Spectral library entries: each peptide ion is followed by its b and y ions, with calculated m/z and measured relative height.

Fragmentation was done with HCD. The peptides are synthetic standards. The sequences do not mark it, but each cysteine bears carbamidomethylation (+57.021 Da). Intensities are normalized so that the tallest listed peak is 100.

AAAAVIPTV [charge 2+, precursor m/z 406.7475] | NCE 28
{118.086, 68} = y1+
{143.081, 71} = b2+
{214.119, 31} = b3+
{219.134, 24} = y2+
{285.156, 59} = b4+
{316.187, 100} = y3+
{384.224, 80} = b5+
{429.271, 10} = y4+
{497.308, 26} = b6+
{594.361, 10} = b7+

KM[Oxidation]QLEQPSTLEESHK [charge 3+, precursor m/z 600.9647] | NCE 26
{147.113, 5} = y1+
{276.138, 3} = b2+
{284.172, 3} = y2+
{315.148, 4} = y5++
{323.665, 21} = b5++
{371.204, 9} = y3+
{371.690, 8} = y6++
{387.694, 22} = b6++
{404.196, 6} = b3+
{422.214, 9} = y7++
{436.221, 5} = b7++
{465.730, 1} = y8++
{479.737, 7} = b8++
{500.246, 15} = y4+
{514.256, 100} = y9++
{517.280, 18} = b4+
{530.261, 1} = b9++
{578.286, 5} = y10++
{629.289, 36} = y5+
{646.323, 50} = b5+
{651.324, 2} = b11++
{742.373, 28} = y6+
{763.378, 3} = y13++
{774.381, 73} = b6+
{827.891, 3} = b14++
{836.896, 12} = y14++
{843.421, 42} = y7+
{930.453, 23} = y8+
{958.466, 3} = b8+
{1027.505, 66} = y9+
{1059.514, 3} = b9+
{1155.564, 1} = y10+

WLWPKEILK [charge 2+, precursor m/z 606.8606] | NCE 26
{147.113, 14} = y1+
{260.197, 5} = y2+
{300.171, 58} = b2+
{373.281, 3} = y3+
{457.279, 77} = y7++
{477.266, 1} = b7++
{486.250, 16} = b3+
{502.324, 5} = y4+
{513.821, 8} = y8++
{583.303, 2} = b4+
{630.419, 4} = y5+
{727.471, 93} = y6+
{840.440, 4} = b6+
{913.551, 100} = y7+
{953.524, 9} = b7+
{1026.635, 11} = y8+
{1066.608, 11} = b8+

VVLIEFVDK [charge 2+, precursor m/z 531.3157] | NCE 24
{147.113, 3} = y1+
{199.144, 45} = b2+
{262.140, 2} = y2+
{312.228, 12} = b3+
{361.208, 2} = y3+
{425.312, 1} = b4+
{432.247, 12} = y7++
{481.781, 3} = y8++
{508.277, 4} = y4+
{637.319, 17} = y5+
{750.403, 27} = y6+
{863.487, 100} = y7+
{962.556, 6} = y8+

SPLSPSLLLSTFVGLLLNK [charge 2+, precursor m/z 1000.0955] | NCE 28
{147.113, 7} = y1+
{185.092, 19} = b2+
{261.156, 25} = y2+
{298.176, 40} = b3+
{374.240, 26} = y3+
{385.208, 100} = b4+
{487.324, 27} = y4+
{569.293, 8} = b6+
{600.408, 5} = y5+
{657.429, 36} = y6+
{682.377, 25} = b7+
{756.498, 20} = y7+
{795.461, 29} = b8+
{807.995, 49} = y15++
{851.511, 18} = y16++
{903.566, 16} = y8+
{908.545, 29} = b9+
{956.580, 22} = y18++
{1004.614, 28} = y9+
{1091.646, 79} = y10+
{1204.730, 71} = y11+
{1317.814, 32} = y12+
{1512.867, 5} = b15+
{1614.983, 66} = y15+

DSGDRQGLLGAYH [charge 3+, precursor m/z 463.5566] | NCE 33
{156.077, 100} = y1+
{195.592, 1} = y3++
{203.066, 10} = b2+
{224.103, 1} = y4++
{260.088, 1} = b3+
{280.645, 4} = y5++
{319.140, 22} = y2+
{330.141, 1} = b6++
{358.652, 3} = b7++
{375.115, 1} = b4+
{390.177, 6} = y3+
{415.194, 1} = b8++
{447.199, 40} = y4+
{507.778, 3} = y9++
{560.283, 20} = y5+
{565.291, 3} = y10++
{593.802, 21} = y11++
{637.318, 3} = y12++
{659.274, 1} = b6+
{673.367, 1} = y6+
{716.296, 17} = b7+
{730.388, 1} = y7+
{829.380, 11} = b8+

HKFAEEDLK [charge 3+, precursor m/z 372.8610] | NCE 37
{147.113, 100} = y1+
{207.118, 1} = b3++
{242.637, 3} = b4++
{260.197, 67} = y2+
{266.161, 38} = b2+
{307.158, 4} = b5++
{371.680, 3} = b6++
{375.224, 10} = y3+
{413.230, 13} = b3+
{429.193, 4} = b7++
{484.267, 6} = b4+
{504.266, 8} = y4+
{613.309, 6} = b5+
{633.309, 3} = y5+
{704.346, 2} = y6+
{742.352, 3} = b6+
{857.379, 2} = b7+

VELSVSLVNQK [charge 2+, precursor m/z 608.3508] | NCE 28
{147.113, 2} = y1+
{229.118, 100} = b2+
{275.171, 3} = y2+
{301.187, 1} = y5++
{342.202, 15} = b3+
{344.703, 1} = y6++
{389.214, 25} = y3+
{394.237, 2} = y7++
{429.234, 9} = b4+
{437.753, 1} = y8++
{488.283, 16} = y4+
{494.295, 6} = y9++
{528.303, 2} = b5+
{558.817, 1} = y10++
{601.367, 11} = y5+
{615.335, 1} = b6+
{688.399, 57} = y6+
{728.419, 1} = b7+
{787.467, 23} = y7+
{827.487, 1} = b8+
{874.499, 47} = y8+
{941.530, 1} = b9+
{987.583, 49} = y9+
{1069.589, 1} = b10+
{1116.626, 5} = y10+

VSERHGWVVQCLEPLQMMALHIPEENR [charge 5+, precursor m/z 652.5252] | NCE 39
{175.119, 21} = y1+
{187.108, 4} = b2+
{289.162, 18} = y2+
{322.654, 3} = y5++
{333.670, 2} = b6++
{393.540, 2} = b10+++
{418.204, 12} = y3+
{426.709, 37} = b7++
{446.884, 4} = b11+++
{447.725, 5} = y7++
{472.251, 6} = b4+
{476.243, 74} = b8++
{525.778, 39} = b9++
{547.247, 4} = y4+
{589.807, 40} = b10++
{609.310, 5} = b5+
{644.300, 100} = y5+
{666.332, 11} = b6+
{669.822, 18} = b11++
{670.826, 10} = y11++
{694.337, 3} = y17+++
{726.364, 10} = b12++
{734.855, 2} = y12++
{757.384, 28} = y6+
{790.886, 4} = b13++
{791.397, 7} = y13++
{839.924, 6} = y14++
{852.411, 16} = b7+
{894.443, 29} = y7+
{951.480, 18} = b8+
{1007.527, 12} = y8+
{1050.548, 13} = b9+
{1078.564, 12} = y9+
{1178.607, 6} = b10+
{1209.604, 7} = y10+
{1340.645, 5} = y11+
{1468.703, 3} = y12+

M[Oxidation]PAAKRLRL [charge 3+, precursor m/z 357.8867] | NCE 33
{132.102, 6} = y1+
{279.198, 3} = y4++
{288.203, 12} = y2+
{343.245, 6} = y5++
{378.764, 32} = y6++
{401.287, 18} = y3+
{414.282, 54} = y7++
{462.809, 100} = y8++

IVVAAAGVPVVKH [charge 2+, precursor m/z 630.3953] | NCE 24
{156.077, 21} = y1+
{213.160, 55} = b2+
{284.172, 14} = y2+
{312.228, 32} = b3+
{383.265, 23} = b4+
{439.266, 5} = y9++
{454.302, 22} = b5+
{474.785, 24} = y10++
{524.319, 100} = y11++
{525.340, 24} = b6+
{573.853, 14} = y12++
{579.361, 60} = y5+
{582.361, 22} = b7+
{678.430, 11} = y6+
{681.429, 33} = b8+
{735.451, 63} = y7+
{806.488, 59} = y8+
{877.525, 46} = y9+
{948.562, 46} = y10+
{976.619, 6} = b11+
{1047.631, 36} = y11+

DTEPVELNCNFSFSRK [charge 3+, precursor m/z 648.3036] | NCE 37
{147.113, 7} = y1+
{217.082, 53} = b2+
{269.161, 2} = y4++
{303.214, 10} = y2+
{312.677, 5} = y5++
{346.124, 5} = b3+
{386.211, 3} = y6++
{390.246, 32} = y3+
{443.177, 1} = b4+
{443.233, 1} = y7++
{523.248, 14} = y8++
{537.314, 42} = y4+
{542.246, 2} = b5+
{580.269, 20} = y9++
{624.346, 100} = y5+
{636.811, 16} = y10++
{701.333, 17} = y11++
{750.867, 8} = y12++
{771.415, 51} = y6+
{799.393, 16} = y13++
{885.458, 49} = y7+
{1045.488, 54} = y8+
{1159.531, 81} = y9+
{1172.489, 1} = b10+
{1272.615, 46} = y10+
{1401.658, 46} = y11+
{1500.726, 10} = y12+

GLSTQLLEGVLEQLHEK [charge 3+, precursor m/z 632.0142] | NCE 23
{147.113, 1} = y1+
{171.113, 26} = b2+
{258.145, 8} = b3+
{276.155, 2} = y2+
{327.682, 1} = y5++
{359.193, 1} = b4+
{392.203, 1} = y6++
{413.214, 2} = y3+
{448.745, 2} = y7++
{487.251, 2} = b5+
{498.280, 1} = y8++
{526.298, 1} = y4+
{526.790, 3} = y9++
{591.312, 4} = y10++
{600.335, 1} = b6+
{647.854, 11} = y11++
{654.357, 2} = y5+
{704.396, 18} = y12++
{713.419, 1} = b7+
{768.425, 18} = y13++
{783.400, 3} = y6+
{809.944, 1} = b15++
{818.949, 21} = y14++
{842.462, 1} = b8+
{862.465, 100} = y15++
{896.484, 4} = y7+
{899.483, 1} = b9+
{995.552, 1} = y8+
{998.552, 1} = b10+
{1052.573, 2} = y9+
{1181.616, 2} = y10+
{1294.700, 1} = y11+

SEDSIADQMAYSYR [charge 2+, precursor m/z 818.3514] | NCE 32
{175.119, 12} = y1+
{217.082, 32} = b2+
{332.109, 23} = b3+
{338.182, 7} = y2+
{419.141, 25} = b4+
{425.214, 19} = y3+
{532.225, 3} = b5+
{588.278, 20} = y4+
{603.262, 2} = b6+
{659.315, 24} = y5+
{718.289, 1} = b7+
{790.355, 21} = y6+
{846.348, 1} = b8+
{918.414, 33} = y7+
{977.388, 1} = b9+
{1033.441, 42} = y8+
{1104.478, 100} = y9+
{1217.562, 14} = y10+
{1304.594, 9} = y11+
{1419.621, 10} = y12+